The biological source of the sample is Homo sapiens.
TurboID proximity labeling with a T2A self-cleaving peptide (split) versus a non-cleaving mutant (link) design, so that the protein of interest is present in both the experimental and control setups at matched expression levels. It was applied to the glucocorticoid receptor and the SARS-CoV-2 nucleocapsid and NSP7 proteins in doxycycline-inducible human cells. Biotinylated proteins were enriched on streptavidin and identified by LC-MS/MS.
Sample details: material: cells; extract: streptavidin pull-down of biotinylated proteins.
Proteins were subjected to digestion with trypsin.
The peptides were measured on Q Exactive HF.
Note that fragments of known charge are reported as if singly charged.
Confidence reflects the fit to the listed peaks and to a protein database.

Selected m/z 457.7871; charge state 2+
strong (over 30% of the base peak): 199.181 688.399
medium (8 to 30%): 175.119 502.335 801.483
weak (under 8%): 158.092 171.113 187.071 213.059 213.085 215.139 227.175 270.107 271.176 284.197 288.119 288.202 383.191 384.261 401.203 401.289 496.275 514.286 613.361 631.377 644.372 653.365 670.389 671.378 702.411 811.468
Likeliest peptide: LLGLETIR (prob. 0.85); else LLGELTIR (prob. 0.15)
The order of two neighbouring residues is in doubt.
Chemical formula: C41H75N11O12
Error: -0.0 ppm
Bonds covered: 5 of 7
Matched peaks under the best match:
* 175.119 = y1 +R
* 288.202 = y2 +I
* 631.377 = y5 +LET
* 688.399 = y6 +G
* 801.483 = y7 +L
* 227.175 = b2 +LL
* 284.197 = b3 +G
* 158.092 = y1-NH3
* 271.176 = y2-NH3
* 613.361 = y5-H2O
* 670.389 = y6-H2O
* 671.378 = y6-NH3
* 199.181 = a2
* 171.113 = internal LG
* 215.139 = internal TI
* 401.203 = internal GLET